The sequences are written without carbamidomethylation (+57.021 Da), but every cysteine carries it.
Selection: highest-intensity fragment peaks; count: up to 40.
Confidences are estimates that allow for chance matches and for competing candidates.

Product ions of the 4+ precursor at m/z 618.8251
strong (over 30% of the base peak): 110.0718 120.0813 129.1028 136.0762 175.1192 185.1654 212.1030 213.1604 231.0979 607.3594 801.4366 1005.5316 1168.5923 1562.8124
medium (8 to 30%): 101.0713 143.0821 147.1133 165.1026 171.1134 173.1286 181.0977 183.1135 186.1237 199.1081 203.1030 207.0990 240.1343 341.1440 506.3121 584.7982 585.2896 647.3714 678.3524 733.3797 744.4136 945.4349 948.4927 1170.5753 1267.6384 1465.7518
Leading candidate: VLNPNEKDPPTVYGFGHTALFR, probability 99%
Precursor error: +4.7 ppm; Share of listed intensity explained: 73%; Backbone bonds with an ion: 12 of 21; From protein: Oxidoreductase (HMPREF9195_00284, A0AA87NU73); Position in protein: 289-310; Precursor neutral mass: 2471.271 Da; Order not shown by the fragments: V1-L2, N3-D8, P10-T11, A19-F21
Matched peaks:
  110.0718 imm H
  120.0813 imm F
  136.0762 imm Y
  171.1134 internal PT-CO
  175.1192 y1
  181.0977 internal PT-H2O
  185.1654 a2
  199.1081 internal PT
  212.1030 internal NP
  213.1604 b2
  341.1440 internal PNE
  506.3121 y4
  584.7982 y10 2+
  607.3594 y5
  733.3797 y13 2+
  744.4136 y6
  801.4366 y7
  948.4927 y8
  1005.5316 y9
  1168.5923 y10
  1267.6384 y11
  1465.7518 y13
  1562.8124 y14

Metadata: Experimental condition: material: cell pellet. The protease used was trypsin. Acquisition instrument: Q Exactive.